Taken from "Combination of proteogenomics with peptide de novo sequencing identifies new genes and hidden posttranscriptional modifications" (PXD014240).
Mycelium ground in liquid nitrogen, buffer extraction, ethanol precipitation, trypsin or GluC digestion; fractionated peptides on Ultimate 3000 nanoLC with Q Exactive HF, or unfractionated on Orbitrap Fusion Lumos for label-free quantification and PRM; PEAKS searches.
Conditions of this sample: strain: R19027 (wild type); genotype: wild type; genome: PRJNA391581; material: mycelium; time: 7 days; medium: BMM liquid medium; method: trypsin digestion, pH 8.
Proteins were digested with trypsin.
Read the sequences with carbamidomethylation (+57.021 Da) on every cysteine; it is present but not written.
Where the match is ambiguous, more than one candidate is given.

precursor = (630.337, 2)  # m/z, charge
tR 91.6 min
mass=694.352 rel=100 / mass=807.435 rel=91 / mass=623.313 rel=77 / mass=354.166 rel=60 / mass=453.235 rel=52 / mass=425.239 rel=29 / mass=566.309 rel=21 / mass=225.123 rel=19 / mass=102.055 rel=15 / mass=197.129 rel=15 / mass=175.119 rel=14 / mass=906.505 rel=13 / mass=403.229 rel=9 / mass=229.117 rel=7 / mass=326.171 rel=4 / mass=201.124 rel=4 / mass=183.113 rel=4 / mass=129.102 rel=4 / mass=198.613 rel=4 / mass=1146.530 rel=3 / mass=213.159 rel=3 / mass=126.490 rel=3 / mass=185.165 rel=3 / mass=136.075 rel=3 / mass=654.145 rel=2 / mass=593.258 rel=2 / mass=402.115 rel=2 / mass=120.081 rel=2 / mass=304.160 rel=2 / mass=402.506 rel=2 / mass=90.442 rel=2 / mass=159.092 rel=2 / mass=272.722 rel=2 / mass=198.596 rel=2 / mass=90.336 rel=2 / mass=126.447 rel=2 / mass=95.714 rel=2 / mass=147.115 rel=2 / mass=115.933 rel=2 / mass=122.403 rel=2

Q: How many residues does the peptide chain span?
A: It has 11 residues.

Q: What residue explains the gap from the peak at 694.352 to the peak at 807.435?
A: That is a gap of 113.083, so it matches leucine or isoleucine (L/I) (residue mass 113.084).

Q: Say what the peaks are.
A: {"694.352": "y6", "807.435": "y7", "623.313": "y5", "354.166": "b3", "453.235": "b4", "425.239": "a4", "225.123": "b2", "102.055": "Imm-E", "197.129": "a2", "175.119": "y1", "906.505": "y8", "403.229": "y3", "229.117": "internal EV", "326.171": "a3", "201.124": "internal EV-CO", "213.159": "internal VL", "185.165": "internal VL-CO", "136.075": "Imm-Y", "304.160": "y2"}

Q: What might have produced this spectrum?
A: (pyro)-QLEVLAGYVER (confident, 99%)